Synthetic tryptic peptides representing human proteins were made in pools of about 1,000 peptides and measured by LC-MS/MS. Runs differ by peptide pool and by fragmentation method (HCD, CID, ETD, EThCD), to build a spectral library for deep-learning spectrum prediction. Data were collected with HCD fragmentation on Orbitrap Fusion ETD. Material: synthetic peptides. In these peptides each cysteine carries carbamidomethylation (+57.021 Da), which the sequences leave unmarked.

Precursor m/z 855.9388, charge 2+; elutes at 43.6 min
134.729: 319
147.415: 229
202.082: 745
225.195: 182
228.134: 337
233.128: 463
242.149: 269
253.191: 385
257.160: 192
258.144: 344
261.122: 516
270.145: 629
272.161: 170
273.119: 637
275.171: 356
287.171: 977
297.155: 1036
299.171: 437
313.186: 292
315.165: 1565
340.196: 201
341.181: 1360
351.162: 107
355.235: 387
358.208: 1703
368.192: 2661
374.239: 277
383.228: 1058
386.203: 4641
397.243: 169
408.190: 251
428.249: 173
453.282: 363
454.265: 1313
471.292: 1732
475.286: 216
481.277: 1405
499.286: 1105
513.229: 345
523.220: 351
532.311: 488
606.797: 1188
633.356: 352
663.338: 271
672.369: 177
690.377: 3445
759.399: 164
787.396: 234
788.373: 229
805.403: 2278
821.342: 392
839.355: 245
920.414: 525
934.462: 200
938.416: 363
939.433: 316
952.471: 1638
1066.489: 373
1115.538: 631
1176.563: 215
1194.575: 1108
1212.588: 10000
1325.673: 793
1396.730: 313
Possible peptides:
  SGGLALPYFN[Deamidated]GTGTVQK [secure]
PTMs: deamidation on N10
Calculated mass: 1709.8625 Da
Error: +0.3 ppm
Backbone bonds with an ion: 13 of 16
Order taken from the database: S1-G3, Q16-K17
Peak labels:
y11: 1212.588
b5: 386.203
y7: 690.377
b5-H2O: 368.192
y8: 805.403
a6: 471.292
a5: 358.208
y9: 952.471
b4: 315.165
b6-H2O: 481.277
y11^2: 606.797
y11-H2O: 1194.575
b6: 499.286
b4-H2O: 297.155
a4: 287.171
y12: 1325.673
b3: 202.082
y10: 1115.538
internal-PY: 261.122
y5: 532.311
internal-PY-CO: 233.128
internal-GGLA: 299.171
internal-GLAL: 355.235
y2: 275.171
y6: 633.356
internal-PYFN[Deamidated]: 523.220
y2-NH3: 258.144
internal-VQ: 228.134
y3: 374.239
y12^2: 663.338
internal-GLA: 242.149
internal-PYF: 408.190
y8-H2O: 787.396
y8-NH3: 788.373
y4: 475.286
y9-H2O: 934.462
y2-H2O: 257.160
y7-H2O: 672.369
b8: 759.399